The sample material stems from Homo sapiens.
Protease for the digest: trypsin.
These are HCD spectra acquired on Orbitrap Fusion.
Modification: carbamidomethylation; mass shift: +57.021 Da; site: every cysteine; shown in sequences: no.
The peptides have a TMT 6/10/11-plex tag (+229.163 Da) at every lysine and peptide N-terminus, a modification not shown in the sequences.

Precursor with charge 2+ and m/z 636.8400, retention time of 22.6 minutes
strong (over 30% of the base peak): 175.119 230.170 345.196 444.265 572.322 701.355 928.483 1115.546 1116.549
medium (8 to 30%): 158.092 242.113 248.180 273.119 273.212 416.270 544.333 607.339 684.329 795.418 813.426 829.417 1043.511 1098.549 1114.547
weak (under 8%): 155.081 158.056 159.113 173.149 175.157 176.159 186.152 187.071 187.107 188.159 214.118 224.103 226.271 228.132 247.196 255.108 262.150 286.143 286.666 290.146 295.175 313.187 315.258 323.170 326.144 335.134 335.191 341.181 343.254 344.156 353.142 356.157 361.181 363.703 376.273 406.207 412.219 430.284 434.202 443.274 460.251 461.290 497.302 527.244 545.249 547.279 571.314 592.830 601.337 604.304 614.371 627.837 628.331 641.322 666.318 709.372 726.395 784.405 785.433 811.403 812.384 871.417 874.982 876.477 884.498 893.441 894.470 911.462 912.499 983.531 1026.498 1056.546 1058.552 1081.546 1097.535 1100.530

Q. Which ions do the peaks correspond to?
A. 175.119: y1, 290.146: y2, 361.181: y3, 460.251: y4, 547.279: y5, 604.304: y6, 701.355: y7, 829.417: y8, 928.483: y9, 345.196: b1, 444.265: b2, 572.322: b3, 726.395: b5, 813.426: b6, 912.499: b7, 983.531: b8, 1098.549: b9, 158.092: y1-17, 273.119: y2-17, 344.156: y3-17, 684.329: y7-17, 811.403: y8-18, 812.384: y8-17, 406.207: y8-18^2+, 911.462: y9-17, 709.372: b5-17, 795.418: b6-18, 1081.546: b9-17, 416.270: a2, 544.333: a3, 785.433: a6, 884.498: a7, 627.837: prec-18^2+, 628.331: prec-17^2+, 155.081: int. PG, 159.113: int. SV-28, 187.071: int. AD, 187.107: int. SV, 224.103: int. PGS-18, 228.132: int. VQ, 242.113: int. PGS, 341.181: int. PGSV, 412.219: int. PGSVA, 527.244: int. PGSVAD, 230.170: intact tag

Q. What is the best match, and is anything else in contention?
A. DVQPGSVADR
ID confidence: 0.99

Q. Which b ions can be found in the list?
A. b1, b2, b3, b5, b6, b7, b8 and b9.

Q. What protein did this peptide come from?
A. InaD-like protein (PATJ, Q8NI35), residues 166 to 175.

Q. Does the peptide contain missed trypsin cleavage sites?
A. Missed sites: 0.

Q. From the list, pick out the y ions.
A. y1, y2, y3, y4, y5, y6, y7, y8 and y9.